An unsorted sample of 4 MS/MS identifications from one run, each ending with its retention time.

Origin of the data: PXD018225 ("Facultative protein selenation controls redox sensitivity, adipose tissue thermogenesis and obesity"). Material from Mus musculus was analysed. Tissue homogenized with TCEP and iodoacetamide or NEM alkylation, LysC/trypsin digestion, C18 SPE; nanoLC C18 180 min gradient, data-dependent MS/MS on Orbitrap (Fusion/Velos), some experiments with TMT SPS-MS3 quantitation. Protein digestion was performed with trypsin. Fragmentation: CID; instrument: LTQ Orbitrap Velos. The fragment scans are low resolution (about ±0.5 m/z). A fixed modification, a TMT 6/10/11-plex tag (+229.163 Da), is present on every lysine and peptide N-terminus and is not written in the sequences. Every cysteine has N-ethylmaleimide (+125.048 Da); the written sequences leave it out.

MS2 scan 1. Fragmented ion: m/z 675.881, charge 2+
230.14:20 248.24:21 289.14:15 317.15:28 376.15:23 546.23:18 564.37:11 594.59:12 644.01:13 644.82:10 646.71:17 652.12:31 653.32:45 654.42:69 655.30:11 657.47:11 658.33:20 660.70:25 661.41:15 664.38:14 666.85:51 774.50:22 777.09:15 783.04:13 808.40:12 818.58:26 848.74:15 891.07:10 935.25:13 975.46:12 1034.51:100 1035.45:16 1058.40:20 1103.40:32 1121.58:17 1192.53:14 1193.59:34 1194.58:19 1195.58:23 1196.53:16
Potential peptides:
1. SPYCGIK (probable, 95%)
Peak labels:
230.14 20 unknown
248.24 21 unknown
289.14 15 a1
317.15 28 b1
376.15 23 y1
546.23 18 y3
564.37 11 unknown
594.59 12 unknown
644.01 13 unknown
644.82 10 unknown
646.71 17 unknown
652.12 31 unknown
653.32 45 unknown
654.42 69 unknown
655.30 11 unknown
657.47 11 unknown
658.33 20 unknown
660.70 25 unknown
661.41 15 unknown
664.38 14 unknown
666.85 51 precursor-H2O^2+
774.50 22 y4
777.09 15 unknown
783.04 13 unknown
808.40 12 unknown
818.58 26 unknown
848.74 15 unknown
891.07 10 unknown
935.25 13 unknown
975.46 12 b6
1034.51 100 y6
1035.45 16 y6 isotope
1058.40 20 unknown
1103.40 32 unknown
1121.58 17 unknown
1192.53 14 unknown
1193.59 34 unknown
1194.58 19 unknown
1195.58 23 unknown
1196.53 16 unknown
RT: 29.8 min

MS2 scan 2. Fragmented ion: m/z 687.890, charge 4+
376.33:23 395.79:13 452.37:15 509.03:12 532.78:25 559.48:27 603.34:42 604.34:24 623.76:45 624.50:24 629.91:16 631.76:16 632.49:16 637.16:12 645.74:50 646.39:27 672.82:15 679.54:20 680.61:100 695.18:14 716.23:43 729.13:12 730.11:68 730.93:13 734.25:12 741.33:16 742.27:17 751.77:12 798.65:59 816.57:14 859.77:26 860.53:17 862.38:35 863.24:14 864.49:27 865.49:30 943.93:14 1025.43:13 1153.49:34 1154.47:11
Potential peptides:
1. GSNDMQYQHVIETLIGKK (confident, 99%)
Peak labels:
376.33 23 y1
395.79 13 y3^2+
452.37 15 y4^2+
509.03 12 y5^2+
532.78 25 y10^3+
559.48 27 y6^2+
603.34 42 b4
604.34 24 unknown
623.76 45 unknown
624.50 24 unknown
629.91 16 y12^3+
631.76 16 unknown
632.49 16 unknown
637.16 12 unknown
645.74 50 b9^2+
646.39 27 unknown
672.82 15 unknown
679.54 20 unknown
680.61 100 y8^2+
695.18 14 b10^2+
716.23 43 y14^3+ or b5-H2O
729.13 12 unknown
730.11 68 y9^2+
730.93 13 unknown
734.25 12 b5
741.33 16 unknown
742.27 17 unknown
751.77 12 b11^2+
798.65 59 y10^2+
816.57 14 b12^2+
859.77 26 unknown
860.53 17 unknown
862.38 35 b6
863.24 14 b6 isotope
864.49 27 unknown
865.49 30 unknown
943.93 14 y12^2+
1025.43 13 b7
1153.49 34 b8
1154.47 11 b8 isotope
RT: 74.8 min

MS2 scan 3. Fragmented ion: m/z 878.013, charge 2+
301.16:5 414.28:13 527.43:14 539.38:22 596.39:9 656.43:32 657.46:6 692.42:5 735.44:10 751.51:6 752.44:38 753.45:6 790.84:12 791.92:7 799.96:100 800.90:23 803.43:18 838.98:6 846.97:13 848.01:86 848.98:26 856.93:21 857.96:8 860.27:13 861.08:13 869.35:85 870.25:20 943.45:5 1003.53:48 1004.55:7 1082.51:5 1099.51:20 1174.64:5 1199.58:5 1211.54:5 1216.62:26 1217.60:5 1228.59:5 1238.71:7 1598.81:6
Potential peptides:
1. ALLEFAEGRPLGPR (confident, 99%)
Peak labels:
301.16 5 b1
414.28 13 b2
527.43 14 b3
539.38 22 y5
596.39 9 unknown
656.43 32 b4
657.46 6 b4 isotope
692.42 5 unknown
735.44 10 y7-NH3
751.51 6 unknown
752.44 38 y7
753.45 6 y7 isotope
790.84 12 unknown
791.92 7 unknown
799.96 100 unknown
800.90 23 unknown
803.43 18 b5
838.98 6 unknown
846.97 13 unknown
848.01 86 unknown
848.98 26 unknown
856.93 21 unknown
857.96 8 unknown
860.27 13 unknown
861.08 13 unknown
869.35 85 precursor-H2O^2+
870.25 20 unknown
943.45 5 unknown
1003.53 48 b7
1004.55 7 b7 isotope
1082.51 5 y10-NH3
1099.51 20 y10
1174.64 5 unknown
1199.58 5 b9-NH3
1211.54 5 y11-NH3
1216.62 26 b9
1217.60 5 b9 isotope
1228.59 5 y11
1238.71 7 unknown
1598.81 6 unknown
RT: 55.5 min

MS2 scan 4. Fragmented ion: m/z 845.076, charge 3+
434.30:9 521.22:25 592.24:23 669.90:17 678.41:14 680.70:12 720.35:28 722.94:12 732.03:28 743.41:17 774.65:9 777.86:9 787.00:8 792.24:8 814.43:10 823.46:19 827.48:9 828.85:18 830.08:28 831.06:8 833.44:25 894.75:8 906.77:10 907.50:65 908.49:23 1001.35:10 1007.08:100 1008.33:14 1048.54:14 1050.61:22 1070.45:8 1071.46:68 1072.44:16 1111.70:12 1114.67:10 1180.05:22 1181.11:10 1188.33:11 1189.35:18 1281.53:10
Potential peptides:
1. DCFSTYPLGFSQLQASQMR (confident, 99%)
Peak labels:
434.30 9 y3
521.22 25 y4
592.24 23 y5
669.90 17 b9^2+
678.41 14 unknown
680.70 12 unknown
720.35 28 y6 or b3
722.94 12 y13-H2O^2+
732.03 28 y13^2+
743.41 17 b10^2+
774.65 9 unknown
777.86 9 b11-H2O^2+
787.00 8 b11^2+
792.24 8 unknown
814.43 10 unknown
823.46 19 unknown
827.48 9 unknown
828.85 18 unknown
830.08 28 unknown
831.06 8 unknown
833.44 25 y7
894.75 8 unknown
906.77 10 unknown
907.50 65 y16^2+ or b13^2+
908.49 23 unknown
1001.35 10 unknown
1007.08 100 b15^2+
1008.33 14 unknown
1048.54 14 y9
1050.61 22 b16^2+
1070.45 8 unknown
1071.46 68 b6
1072.44 16 b6 isotope
1111.70 12 unknown
1114.67 10 b17^2+
1180.05 22 b18^2+
1181.11 10 unknown
1188.33 11 unknown
1189.35 18 unknown
1281.53 10 b8
RT: 100.4 min